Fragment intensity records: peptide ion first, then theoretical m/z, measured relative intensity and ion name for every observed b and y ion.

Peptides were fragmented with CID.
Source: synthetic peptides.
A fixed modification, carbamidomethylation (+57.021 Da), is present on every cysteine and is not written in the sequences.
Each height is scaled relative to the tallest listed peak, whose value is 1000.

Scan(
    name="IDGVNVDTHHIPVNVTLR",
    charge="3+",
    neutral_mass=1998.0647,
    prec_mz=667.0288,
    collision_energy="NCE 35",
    mz_array=np.array([229.1183,286.1397,385.2082,389.2507,399.7452,456.2873,488.3191,499.2511,524.8167,544.7596,593.3462,601.3016,602.3621,643.8701,649.8280,699.3622,701.4304,713.3464,750.9177,756.3837,798.4832,807.9391,814.3941,856.4418,857.4734,885.9841,911.5673,912.9838,943.4976,951.4531,1048.6262,1088.5120,1185.6851,1201.5961]),
    intensity_array=np.array([40,50,30,30,220,50,40,20,30,260,60,570,170,130,80,30,240,40,120,30,1000,740,20,20,60,490,40,40,380,20,30,90,10,70]),
    ion=["b2","b3","b4","y3","y7^2+","y8^2+","y4","b5","y9^2+","b10^2+","y10^2+","b11^2+","y5","y11^2+","b12^2+","b13^2+","y6","b7","y13^2+","b14^2+","y7","y14^2+","b8","b16^2+","y15^2+","y16^2+","y8","b17^2+","y17^2+","b9","y9","b10","y10","b11"]
)

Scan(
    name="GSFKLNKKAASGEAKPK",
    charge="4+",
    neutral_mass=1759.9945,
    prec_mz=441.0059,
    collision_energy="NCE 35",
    mz_array=np.array([145.0608,147.1128,186.6339,222.1525,244.1656,315.1845,324.1792,329.5258,358.7005,372.2605,378.2206,388.2267,394.2191,397.2278,410.2385,420.2242,429.7376,443.2976,447.9331,452.2742,463.9210,487.7927,490.6315,493.7851,506.6193,523.3113,533.3082,538.9703,539.6543,557.8326,566.8273,568.6649,572.3402,595.3380,614.8541,629.3617,647.3511,659.8593,671.3961,695.3779,716.3937,759.4254,775.4461,787.4308]),
    intensity_array=np.array([60,24,24,626,410,84,133,253,120,193,24,24,108,24,48,133,313,60,84,96,48,72,241,193,60,133,253,133,603,133,157,72,84,265,60,96,60,1000,60,169,72,120,96,24]),
    ion=["b2","y1","y3^2+","y4^2+","y2","y6^2+","b6^2+","y10^3+","y7^2+","y3","b11^3+","b7^2+","y8^2+","b12^3+","y12^3+","b4","y9^2+","y4","y13^3+","b8^2+","b14^3+","b9^2+","y14^3+","y10^2+","b15^3+","b10^2+","b5","b16^3+","y15^3+","y11^2+","b11^2+","y16^3+","y5","b12^2+","y12^2+","y6","b6","b13^2+","y13^2+","b14^2+","y7","b15^2+","b7","y8"]
)

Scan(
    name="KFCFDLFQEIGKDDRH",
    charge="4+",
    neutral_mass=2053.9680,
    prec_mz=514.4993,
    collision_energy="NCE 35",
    mz_array=np.array([156.0768,214.1060,276.1707,312.1779,349.6520,364.1777,366.5160,406.1940,415.5388,420.7198,427.2048,436.2013,453.2335,479.7282,485.2411,491.5758,505.2551,540.5986,542.2318,543.7575,549.2703,583.2697,593.9421,608.2788,622.8046,633.9734,642.9650,679.3466,698.2966,736.8600,810.3943,811.3807,814.8925,958.4492]),
    intensity_array=np.array([10,70,30,10,70,60,50,30,230,80,30,80,170,60,220,30,40,280,30,20,490,40,30,20,1000,30,140,270,300,60,20,320,80,40]),
    ion=["y1","y3^2+","b2","y2","b5^2+","y6^2+","y9^3+","b6^2+","y10^3+","y7^2+","y3","b3","y11^3+","b7^2+","y8^2+","y12^3+","b12^3+","y13^3+","y4","b8^2+","y9^2+","b4","y14^3+","b9^2+","y10^2+","b15^3+","y15^3+","y11^2+","b5","y12^2+","y13^2+","b6","b13^2+","b7"]
)

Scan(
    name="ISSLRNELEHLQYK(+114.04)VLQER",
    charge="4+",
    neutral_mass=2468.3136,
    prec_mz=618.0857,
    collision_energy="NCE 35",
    mz_array=np.array([201.1234,273.1557,304.1616,430.9103,432.2201,443.7589,457.2587,474.2563,476.5966,519.6108,521.7800,525.2905,528.6107,545.3042,557.3406,589.3198,590.3094,600.3197,609.3234,638.3340,642.3462,644.3726,645.8619,646.8515,671.3835,680.0408,690.3677,710.8808,714.3913,722.7271,728.0624,757.0731,765.7412,778.9126,786.0838,792.4125,800.4261,835.4547,886.5105,913.5101,963.0156,1019.5576,1042.5527,1049.5739]),
    intensity_array=np.array([20,20,30,10,190,30,30,10,30,20,20,30,30,370,70,40,450,100,250,10,90,220,100,90,130,80,30,150,50,40,70,700,20,50,1000,190,80,60,30,170,60,10,20,10]),
    ion=["b2","y4^2+","y2","y9^3+","y3","y6^2+","b8^2+","b12^3+","y10^3+","y11^3+","b9^2+","y7^2+","b13^3+","y4","b5","y8^2+","b10^2+","y13^3+","b14^3+","y14^3+","b15^3+","y5","y9^2+","b11^2+","b6","b16^3+","y15^3+","b12^2+","y10^2+","b17^3+","y16^3+","y17^3+","b18^3+","y11^2+","y18^3+","b13^2+","b7","y12^2+","y6","b8","b15^2+","b16^2+","b9","y7"]
)

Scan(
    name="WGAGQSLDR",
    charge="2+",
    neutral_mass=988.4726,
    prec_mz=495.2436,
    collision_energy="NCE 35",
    mz_array=np.array([175.1190,244.1080,290.1459,315.1452,372.1666,403.2299,490.2620,618.3206,675.3420,746.3792,803.4006,815.3682]),
    intensity_array=np.array([222,500,333,444,56,222,500,167,1000,722,500,167]),
    ion=["y1","b2","y2","b3","b4","y3","y4","y5","y6","y7","y8","b8"]
)

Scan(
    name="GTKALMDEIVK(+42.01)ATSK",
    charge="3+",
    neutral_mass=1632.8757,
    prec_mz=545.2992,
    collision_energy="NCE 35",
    mz_array=np.array([234.1448,287.1714,288.6712,301.6702,335.1925,338.2054,358.2085,359.1836,394.7475,406.2296,423.7049,459.2687,471.2926,480.2469,516.7822,529.7812,576.3351,582.3025,602.3331,614.8339,638.8445,650.3525,674.3630,675.4036,700.8763,717.3600,738.4105,744.3923,788.4876,846.4026,959.4866,1032.5571,1058.5551]),
    intensity_array=np.array([230,60,110,20,220,350,30,30,190,370,130,50,200,500,210,510,680,40,80,410,30,400,40,1000,510,70,40,300,100,360,250,10,40]),
    ion=["y2","b3","y5^2+","b6^2+","y3","y6^2+","b4","b7^2+","y7^2+","y4","b8^2+","y8^2+","b5","b9^2+","y9^2+","b10^2+","y5","y10^2+","b6","b11^2+","y11^2+","b12^2+","y12^2+","y6","b13^2+","b7","y13^2+","b14^2+","y7","b8","b9","y9","b10"]
)